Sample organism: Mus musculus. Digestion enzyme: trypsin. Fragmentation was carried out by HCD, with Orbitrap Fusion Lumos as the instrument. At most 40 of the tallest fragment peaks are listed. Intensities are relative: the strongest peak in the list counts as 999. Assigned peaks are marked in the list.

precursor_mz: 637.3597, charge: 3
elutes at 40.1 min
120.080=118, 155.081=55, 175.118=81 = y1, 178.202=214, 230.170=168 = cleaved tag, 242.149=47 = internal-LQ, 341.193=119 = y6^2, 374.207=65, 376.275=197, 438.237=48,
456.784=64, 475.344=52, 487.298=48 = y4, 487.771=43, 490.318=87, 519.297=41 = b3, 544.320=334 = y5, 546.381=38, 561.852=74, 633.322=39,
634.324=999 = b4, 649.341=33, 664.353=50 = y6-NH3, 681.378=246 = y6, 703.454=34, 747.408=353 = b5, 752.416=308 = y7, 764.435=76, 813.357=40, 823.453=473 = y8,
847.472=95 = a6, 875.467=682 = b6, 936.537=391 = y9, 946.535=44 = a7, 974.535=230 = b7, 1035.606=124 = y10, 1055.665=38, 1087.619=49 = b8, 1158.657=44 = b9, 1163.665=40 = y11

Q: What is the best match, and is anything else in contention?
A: [TMT6plex]-TSTDLQVLAAHGAQIR
P(correct): 0.99

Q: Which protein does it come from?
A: 5'-3' exonuclease PLD4 (Pld4, Q8BG07), residues 184 to 199.

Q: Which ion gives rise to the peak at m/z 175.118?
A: m/z 175.118: y1, the last residue (R), charge 1+.